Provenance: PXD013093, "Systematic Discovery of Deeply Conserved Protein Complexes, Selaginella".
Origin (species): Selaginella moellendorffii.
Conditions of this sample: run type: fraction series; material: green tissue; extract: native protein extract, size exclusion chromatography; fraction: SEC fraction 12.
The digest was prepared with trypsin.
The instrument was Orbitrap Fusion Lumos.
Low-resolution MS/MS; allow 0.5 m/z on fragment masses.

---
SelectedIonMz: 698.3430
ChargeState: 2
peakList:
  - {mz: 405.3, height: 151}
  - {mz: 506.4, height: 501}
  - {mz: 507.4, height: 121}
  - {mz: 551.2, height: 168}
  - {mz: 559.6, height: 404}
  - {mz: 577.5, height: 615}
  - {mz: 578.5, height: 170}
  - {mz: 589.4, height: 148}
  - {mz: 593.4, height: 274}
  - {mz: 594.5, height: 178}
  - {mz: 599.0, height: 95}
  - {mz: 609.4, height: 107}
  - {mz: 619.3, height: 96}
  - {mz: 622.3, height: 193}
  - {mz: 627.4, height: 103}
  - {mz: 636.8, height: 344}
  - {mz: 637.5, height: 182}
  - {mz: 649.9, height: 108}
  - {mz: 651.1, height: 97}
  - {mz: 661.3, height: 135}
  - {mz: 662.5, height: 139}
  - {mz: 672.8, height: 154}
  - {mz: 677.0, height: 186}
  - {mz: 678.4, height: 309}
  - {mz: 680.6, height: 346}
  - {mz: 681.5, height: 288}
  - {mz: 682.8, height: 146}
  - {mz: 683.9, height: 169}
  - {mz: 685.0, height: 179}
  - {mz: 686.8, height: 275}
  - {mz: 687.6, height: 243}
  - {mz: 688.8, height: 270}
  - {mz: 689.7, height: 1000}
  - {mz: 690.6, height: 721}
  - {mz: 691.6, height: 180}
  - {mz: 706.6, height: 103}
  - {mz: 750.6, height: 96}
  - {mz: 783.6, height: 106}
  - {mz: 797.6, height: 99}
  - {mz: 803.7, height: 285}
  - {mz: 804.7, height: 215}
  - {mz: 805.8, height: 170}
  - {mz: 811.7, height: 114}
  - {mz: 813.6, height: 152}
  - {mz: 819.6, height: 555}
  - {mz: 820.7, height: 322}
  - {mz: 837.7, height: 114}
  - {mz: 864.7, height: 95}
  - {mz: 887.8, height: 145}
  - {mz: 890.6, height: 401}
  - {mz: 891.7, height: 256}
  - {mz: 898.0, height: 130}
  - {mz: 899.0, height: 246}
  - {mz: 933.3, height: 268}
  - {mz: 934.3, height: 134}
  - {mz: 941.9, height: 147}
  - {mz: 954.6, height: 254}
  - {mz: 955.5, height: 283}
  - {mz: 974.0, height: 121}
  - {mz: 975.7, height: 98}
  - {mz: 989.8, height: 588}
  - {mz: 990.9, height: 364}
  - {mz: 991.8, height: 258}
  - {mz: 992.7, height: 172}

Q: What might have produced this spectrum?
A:
1) DYQWLIATEEK: confident, 99%

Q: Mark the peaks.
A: y3 +EEK at 405.3 | y4 +T at 506.4 | y5 +A at 577.5 | y6 +I at 690.6 | y7 +L at 803.7 | y8 +W at 989.8 | y9 2+ +Q at 559.6 | b4 at 593.4 | b5 +L at 706.6 | b6 +I at 819.6 | b7 +A at 890.6 | precursor-H2O 2+ at 689.7 | y4 iso1 at 507.4 | y5 iso1 at 578.5 | y6 iso1 at 691.6 | b6 iso1 at 820.7 | b7 iso1 at 891.7 | y8 iso1 at 990.9

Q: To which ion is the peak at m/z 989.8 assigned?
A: The signal at m/z 989.8 corresponds to y8, namely the last 8 residues (WLIATEEK), charge 1+.

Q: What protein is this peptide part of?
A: Uncharacterized protein (SELMODRAFT_432007, D8TEP1), residues 537 to 547; the same sequence is also encoded elsewhere (other genes: 1).

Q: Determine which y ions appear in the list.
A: y3, y4, y5, y6, y7, y8 and y9.

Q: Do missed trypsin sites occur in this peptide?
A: The peptide contains none.